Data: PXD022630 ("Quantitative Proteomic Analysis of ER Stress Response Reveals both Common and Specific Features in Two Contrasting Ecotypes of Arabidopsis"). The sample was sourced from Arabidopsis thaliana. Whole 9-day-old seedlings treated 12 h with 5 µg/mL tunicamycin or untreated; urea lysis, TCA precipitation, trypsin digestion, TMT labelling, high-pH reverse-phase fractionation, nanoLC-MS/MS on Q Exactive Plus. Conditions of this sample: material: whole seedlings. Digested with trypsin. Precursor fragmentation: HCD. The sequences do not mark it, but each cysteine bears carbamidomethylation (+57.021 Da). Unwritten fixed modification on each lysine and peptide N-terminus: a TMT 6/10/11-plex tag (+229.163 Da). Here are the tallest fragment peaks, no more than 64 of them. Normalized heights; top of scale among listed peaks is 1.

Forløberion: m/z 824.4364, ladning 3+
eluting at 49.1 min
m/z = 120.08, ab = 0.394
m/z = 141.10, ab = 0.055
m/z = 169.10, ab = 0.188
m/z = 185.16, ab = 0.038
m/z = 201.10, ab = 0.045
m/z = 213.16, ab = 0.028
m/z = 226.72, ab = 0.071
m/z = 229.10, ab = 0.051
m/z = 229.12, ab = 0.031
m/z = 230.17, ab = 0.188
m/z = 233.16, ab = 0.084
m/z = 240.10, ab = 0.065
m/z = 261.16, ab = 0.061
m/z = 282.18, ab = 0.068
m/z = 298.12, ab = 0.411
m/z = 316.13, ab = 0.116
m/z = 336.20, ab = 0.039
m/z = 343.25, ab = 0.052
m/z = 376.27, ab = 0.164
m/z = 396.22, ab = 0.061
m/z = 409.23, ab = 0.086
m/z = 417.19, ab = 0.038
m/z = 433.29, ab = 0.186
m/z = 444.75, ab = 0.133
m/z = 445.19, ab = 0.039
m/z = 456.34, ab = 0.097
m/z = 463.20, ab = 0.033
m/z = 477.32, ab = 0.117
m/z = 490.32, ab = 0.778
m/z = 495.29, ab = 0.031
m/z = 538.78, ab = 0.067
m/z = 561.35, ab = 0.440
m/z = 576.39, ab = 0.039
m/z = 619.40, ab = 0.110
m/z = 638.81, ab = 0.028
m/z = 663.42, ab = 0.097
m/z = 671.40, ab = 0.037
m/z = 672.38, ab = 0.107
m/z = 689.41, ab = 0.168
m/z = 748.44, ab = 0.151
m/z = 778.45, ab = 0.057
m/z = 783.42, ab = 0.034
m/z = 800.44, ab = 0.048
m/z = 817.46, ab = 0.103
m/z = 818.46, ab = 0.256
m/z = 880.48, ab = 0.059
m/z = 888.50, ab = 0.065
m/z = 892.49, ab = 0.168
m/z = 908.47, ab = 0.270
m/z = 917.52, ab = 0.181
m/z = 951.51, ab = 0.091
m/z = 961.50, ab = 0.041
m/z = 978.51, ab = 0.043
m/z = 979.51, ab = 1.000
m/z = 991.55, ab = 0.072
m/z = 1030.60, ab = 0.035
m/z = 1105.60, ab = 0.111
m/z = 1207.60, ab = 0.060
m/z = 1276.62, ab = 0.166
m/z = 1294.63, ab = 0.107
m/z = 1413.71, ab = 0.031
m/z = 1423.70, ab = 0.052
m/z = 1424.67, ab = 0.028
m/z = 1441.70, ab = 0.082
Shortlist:
* LLYECAPMSFIVEQAGGK 99%
Formula: C106[13C]8H181N23[15N]2O31S2
Calculated mass: 2470.3006 Da
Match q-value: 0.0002
Annotation: imm F (120.08), internal-AP-CO (141.10), internal-AP (169.10), internal-IV-CO (185.16), internal-PM-CO (201.10), internal-IV (213.16), internal-PM (229.10), internal-VE (229.12), cleaved tag (230.17), internal-FI-CO (233.16), internal-FI (261.16), internal-PMS-H2O (298.12), internal-PMS (316.13), b1 (343.25), y1 (376.27), y2 (433.29), b2 (456.34), internal-PMSF (463.20), y3 (490.32), y4 (561.35), b3 (619.40), y5-NH3 (672.38), y5 (689.41), b4 (748.44), y6-H2O (800.44), y6 (818.46), a5 (880.48), b5 (908.47), y7 (917.52), a6 (951.51), b6-H2O (961.50), b6 (979.51), y8 (1030.60), b8 (1207.60), b9-H2O (1276.62), b9 (1294.63), a10 (1413.71), b10-H2O (1423.70), b10 (1441.70)